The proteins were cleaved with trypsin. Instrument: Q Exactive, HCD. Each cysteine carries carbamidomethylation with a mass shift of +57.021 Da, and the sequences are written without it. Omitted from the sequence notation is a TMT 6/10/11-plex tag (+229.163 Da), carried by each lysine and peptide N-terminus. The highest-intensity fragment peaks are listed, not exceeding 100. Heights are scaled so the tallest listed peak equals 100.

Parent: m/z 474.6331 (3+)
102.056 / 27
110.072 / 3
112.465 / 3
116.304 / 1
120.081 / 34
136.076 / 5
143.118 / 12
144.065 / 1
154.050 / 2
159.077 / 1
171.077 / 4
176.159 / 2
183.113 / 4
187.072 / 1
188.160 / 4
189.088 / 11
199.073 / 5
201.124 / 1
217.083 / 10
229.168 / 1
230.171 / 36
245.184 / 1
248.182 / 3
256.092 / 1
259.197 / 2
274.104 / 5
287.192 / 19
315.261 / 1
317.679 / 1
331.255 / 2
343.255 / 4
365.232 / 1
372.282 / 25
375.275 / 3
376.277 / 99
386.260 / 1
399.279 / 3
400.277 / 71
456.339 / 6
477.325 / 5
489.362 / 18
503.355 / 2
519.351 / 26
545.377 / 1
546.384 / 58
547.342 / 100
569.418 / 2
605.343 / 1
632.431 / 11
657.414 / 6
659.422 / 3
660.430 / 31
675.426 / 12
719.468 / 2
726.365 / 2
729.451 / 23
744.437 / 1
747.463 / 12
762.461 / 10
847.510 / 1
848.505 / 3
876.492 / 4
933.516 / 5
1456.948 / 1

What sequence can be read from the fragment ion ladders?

Precursor m/z 474.6331 at 3+ works out to 1420.877 Da neutral mass.

The y-ion series, read from the C-terminus, with a start of 19.018 (water plus a proton):
y1 376.277: +357.259 = K(+229.16)
y2 489.362: +113.085 = L/I
y3 546.384: +57.022 = G
y4 675.426: +129.042 = E
y5 762.461: +87.035 = S
Going from the last y ion to the whole peptide (MH+): 659.42 = an unresolved gap

In the b series, reading runs from the N-terminus and begins at a proton (1.007):
b1 287.192: +286.185 = G with the terminal +229.16
b2 400.277: +113.085 = L/I
b3 547.342: +147.065 = F
b4 660.430: +113.088 = L/I
b5 747.463: +87.033 = S

The peptide comes out as GLFLSEGLK, calculated mass 1420.870 Da. The mass differences alone cannot distinguish L from I.

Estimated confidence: 99%
Assignments: 102.056: imm. E | 120.081: imm. F | 159.077: int(EG-CO) | 183.113: int(LS-H2O) | 187.072: int(EG) | 189.088: int(SE-CO) | 199.073: int(SE-H2O) | 201.124: int(LS) | 217.083: int(SE) | 230.171: cleaved tag | 245.184: y2++ | 256.092: int(SEG-H2O) | 259.197: a1 | 274.104: int(SEG) | 287.192: b1 | 372.282: a2 | 376.277: y1 | 400.277: b2 | 489.362: y2 | 519.351: a3 | 546.384: y3 | 547.342: b3 | 632.431: a4 | 657.414: y4-H2O | 660.430: b4 | 675.426: y4 | 719.468: a5 | 729.451: b5-H2O | 747.463: b5 | 762.461: y5